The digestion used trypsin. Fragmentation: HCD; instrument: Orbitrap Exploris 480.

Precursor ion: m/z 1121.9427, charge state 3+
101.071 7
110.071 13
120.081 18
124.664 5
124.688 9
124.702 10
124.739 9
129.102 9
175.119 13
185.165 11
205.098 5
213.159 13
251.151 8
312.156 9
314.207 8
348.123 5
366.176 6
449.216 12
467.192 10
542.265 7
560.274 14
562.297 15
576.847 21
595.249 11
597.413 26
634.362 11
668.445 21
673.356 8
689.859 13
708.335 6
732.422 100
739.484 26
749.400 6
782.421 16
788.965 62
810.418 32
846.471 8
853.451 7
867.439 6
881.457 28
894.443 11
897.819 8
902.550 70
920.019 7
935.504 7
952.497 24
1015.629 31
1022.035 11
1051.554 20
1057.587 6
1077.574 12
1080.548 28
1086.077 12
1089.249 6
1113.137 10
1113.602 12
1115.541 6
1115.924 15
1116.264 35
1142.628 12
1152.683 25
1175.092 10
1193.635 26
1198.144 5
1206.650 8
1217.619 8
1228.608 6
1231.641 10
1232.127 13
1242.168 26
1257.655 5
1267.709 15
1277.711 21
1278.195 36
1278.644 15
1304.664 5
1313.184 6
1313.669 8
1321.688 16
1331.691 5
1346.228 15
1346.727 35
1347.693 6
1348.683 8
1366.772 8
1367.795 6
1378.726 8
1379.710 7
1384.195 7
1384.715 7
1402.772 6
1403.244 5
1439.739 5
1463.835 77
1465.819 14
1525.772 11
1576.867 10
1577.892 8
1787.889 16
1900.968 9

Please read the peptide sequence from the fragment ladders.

The precursor, m/z 1121.9427 with charge state 3+, has neutral mass 3362.806 Da.

y series, reading in from the C-terminus, initial value water plus a proton (19.018):
y1 175.119: +156.101 = R
y? 597.413: +422.294 = a gap, not read here
y? 668.445: +71.032 = A
y? 739.484: +71.039 = A
y? 902.550: +163.066 = Y
y? 1015.629: +113.079 = L/I
y? 1152.683: +137.054 = H
y? 1267.709: +115.026 = D
y? 1366.772: +99.063 = V
y? 1463.835: +97.063 = P
Difference between MH+ and the last y ion: 1899.98 = a gap, not read here

b ions, from the N-terminus, starting at a proton (1.007):
b2 213.159: +212.152 = a gap consistent with L/I + V
b3 314.207: +101.048 = T
b5 560.274: +246.067 = a gap consistent with D + M
b6 673.356: +113.082 = L/I
b7 810.418: +137.062 = H
b8 881.457: +71.039 = A
b9 952.497: +71.040 = A
b10 1080.548: +128.051 = Q
b11 1193.635: +113.087 = L/I
b12 1321.688: +128.053 = Q
b13 1378.726: +57.038 = G
b? 1787.889: +409.163 = a gap, not read here
b? 1900.968: +113.079 = L/I

Putting the steps together: [gap 212.152]T[gap 246.067]LHAAQLQG[gap 409.163]LPVDHLYAA[gap 422.294]R. This is not a full sequence. L = Leu or Ile.

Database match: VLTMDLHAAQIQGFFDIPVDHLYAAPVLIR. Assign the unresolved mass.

212.152: VL, 212.152 by calculation
246.067: MD, 246.067 by calculation
409.163: FFD, 409.164 by calculation
422.294: PVLI, 422.289 by calculation
Its calculated mass is 3362.785 Da, and the precursor gives 3362.806.

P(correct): 90%
Fragment ions: immonium Q = 101.071; immonium H = 110.071; immonium F = 120.081; y1 = 175.119; a2 = 185.165; internal GF = 205.098; b2 = 213.159; internal LH = 251.151; internal PVD = 312.156; b3 = 314.207; internal TMD = 348.123; internal DLH = 366.176; internal PVDH = 449.216; internal GFFD = 467.192; b5-H2O = 542.265; b5 = 560.274; internal PVDHL = 562.297; y10²⁺ = 576.847; y5 = 597.413; y11²⁺ = 634.362; y6 = 668.445; b6 = 673.356; b13²⁺ = 689.859; y13²⁺ = 732.422; y7 = 739.484; a7 = 782.421; y14²⁺ = 788.965; b7 = 810.418; y15²⁺ = 846.471; b8 = 881.457; b16²⁺ = 894.443; y8 = 902.550; y16²⁺ = 920.019; b9 = 952.497; y9 = 1015.629; y19-NH3²⁺ = 1077.574; b10 = 1080.548; y19²⁺ = 1086.077; precursor-H2O³⁺ = 1115.924; precursor-NH3³⁺ = 1116.264; y20²⁺ = 1142.628; y10 = 1152.683; b21²⁺ = 1175.092; b11 = 1193.635; y21-NH3²⁺ = 1198.144; y21²⁺ = 1206.650; b22²⁺ = 1231.641; y22²⁺ = 1242.168; y11 = 1267.709; y23²⁺ = 1277.711; b12-NH3 = 1304.664; b23²⁺ = 1313.184; b12 = 1321.688; y24²⁺ = 1346.228; y24²⁺ M+1 = 1346.727; b24²⁺ = 1348.683; y12 = 1366.772; b13 = 1378.726; b25²⁺ = 1384.195; y25²⁺ = 1402.772; y13 = 1463.835; b14 = 1525.772; b16 = 1787.889; b17 = 1900.968